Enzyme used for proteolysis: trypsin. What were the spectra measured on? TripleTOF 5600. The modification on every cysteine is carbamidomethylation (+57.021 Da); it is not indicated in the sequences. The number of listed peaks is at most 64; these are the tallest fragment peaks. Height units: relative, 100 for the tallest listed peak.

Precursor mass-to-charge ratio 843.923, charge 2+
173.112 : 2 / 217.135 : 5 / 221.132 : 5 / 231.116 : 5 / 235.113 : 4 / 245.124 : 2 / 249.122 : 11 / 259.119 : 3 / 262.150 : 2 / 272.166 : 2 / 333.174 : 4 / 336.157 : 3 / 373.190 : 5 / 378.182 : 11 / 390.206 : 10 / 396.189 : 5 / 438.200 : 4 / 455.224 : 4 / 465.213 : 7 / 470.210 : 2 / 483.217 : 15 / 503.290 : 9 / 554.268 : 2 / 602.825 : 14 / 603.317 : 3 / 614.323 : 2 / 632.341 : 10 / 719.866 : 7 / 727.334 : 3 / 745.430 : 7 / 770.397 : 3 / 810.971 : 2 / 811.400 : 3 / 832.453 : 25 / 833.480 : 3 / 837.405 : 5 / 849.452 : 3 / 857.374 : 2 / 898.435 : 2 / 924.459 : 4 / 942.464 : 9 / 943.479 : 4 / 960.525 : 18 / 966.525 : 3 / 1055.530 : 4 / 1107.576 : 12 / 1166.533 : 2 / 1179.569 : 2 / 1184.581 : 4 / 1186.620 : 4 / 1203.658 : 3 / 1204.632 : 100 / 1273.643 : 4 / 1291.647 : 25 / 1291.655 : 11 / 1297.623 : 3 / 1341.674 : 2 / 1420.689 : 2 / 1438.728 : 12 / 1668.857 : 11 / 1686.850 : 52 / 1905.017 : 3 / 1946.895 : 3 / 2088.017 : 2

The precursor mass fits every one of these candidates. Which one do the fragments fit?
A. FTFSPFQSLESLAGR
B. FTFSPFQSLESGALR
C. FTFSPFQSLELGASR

Answer: C
In terms of matched b and y ions, the counts are 19 for A, 19 for B and 22 for C.

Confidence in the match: 99%
Assigned peaks: [(221.132, "a2"), (231.116, "b2-H2O"), (245.124, "y2-NH3"), (249.122, "b2"), (262.150, "y2"), (336.157, "int(TFS)"), (373.190, "y4-NH3"), (378.182, "b3-H2O"), (390.206, "y4"), (396.189, "b3"), (455.224, "a4"), (465.213, "b4-H2O"), (483.217, "b4"), (503.290, "y5"), (602.825, "y11 2+"), (603.317, "y11 2+ 13C"), (614.323, "y6-H2O"), (632.341, "y6"), (719.866, "y13 2+"), (727.334, "b6"), (745.430, "y7"), (770.397, "y14 2+"), (832.453, "y8"), (837.405, "b7-H2O"), (924.459, "b8-H2O"), (942.464, "b8"), (943.479, "y9-NH3"), (960.525, "y9"), (1055.530, "b9"), (1107.576, "y10"), (1166.533, "b10-H2O"), (1184.581, "b10"), (1186.620, "y11-H2O"), (1204.632, "y11"), (1273.643, "y12-H2O"), (1291.655, "y12"), (1297.623, "b11"), (1420.689, "y13-H2O"), (1438.728, "y13"), (1686.850, "precursor")]